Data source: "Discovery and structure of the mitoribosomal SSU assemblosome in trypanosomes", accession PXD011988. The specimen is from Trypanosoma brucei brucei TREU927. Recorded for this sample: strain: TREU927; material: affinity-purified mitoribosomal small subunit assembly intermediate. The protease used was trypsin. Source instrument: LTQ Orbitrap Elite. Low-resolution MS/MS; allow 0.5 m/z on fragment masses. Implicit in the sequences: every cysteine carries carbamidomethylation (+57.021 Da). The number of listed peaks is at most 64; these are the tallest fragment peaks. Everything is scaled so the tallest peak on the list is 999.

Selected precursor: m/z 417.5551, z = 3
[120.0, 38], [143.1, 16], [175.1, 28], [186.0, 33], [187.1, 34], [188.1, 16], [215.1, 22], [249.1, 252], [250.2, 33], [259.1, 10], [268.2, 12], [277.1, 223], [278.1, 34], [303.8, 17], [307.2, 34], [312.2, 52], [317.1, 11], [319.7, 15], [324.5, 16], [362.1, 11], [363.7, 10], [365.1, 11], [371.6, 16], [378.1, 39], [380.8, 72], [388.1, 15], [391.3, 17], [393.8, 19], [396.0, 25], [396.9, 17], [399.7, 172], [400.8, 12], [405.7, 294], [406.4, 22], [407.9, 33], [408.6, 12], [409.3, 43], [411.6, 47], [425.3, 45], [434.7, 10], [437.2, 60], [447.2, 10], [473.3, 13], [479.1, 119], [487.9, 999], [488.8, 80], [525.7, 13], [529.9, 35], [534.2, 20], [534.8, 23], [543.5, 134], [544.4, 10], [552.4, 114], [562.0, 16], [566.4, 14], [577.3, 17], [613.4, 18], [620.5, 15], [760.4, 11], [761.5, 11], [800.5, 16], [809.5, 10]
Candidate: FETLFSTLHR - secure
Precursor mass error: -1.6 ppm
Protein: Potassium voltage-gated channel, putative (Tb10.61.0090, Q387P8)
Location: 21-30
Neutral mass: 1249.643 Da
Stretches of unproven order: S6-T7
Ion assignments:
- y(1), 175.1
- a(2), 249.1
- b(2), 277.1
- y(5)^2, 307.2
- y(2), 312.2
- b(3), 378.1
- y(6)^2, 380.8
- y(3), 425.3
- y(7)^2, 437.2
- y(8)-H2O^2, 479.1
- y(8)^2, 487.9
- b(9)-H2O^2, 529.9
- y(9)-H2O^2, 543.5
- y(9)^2, 552.4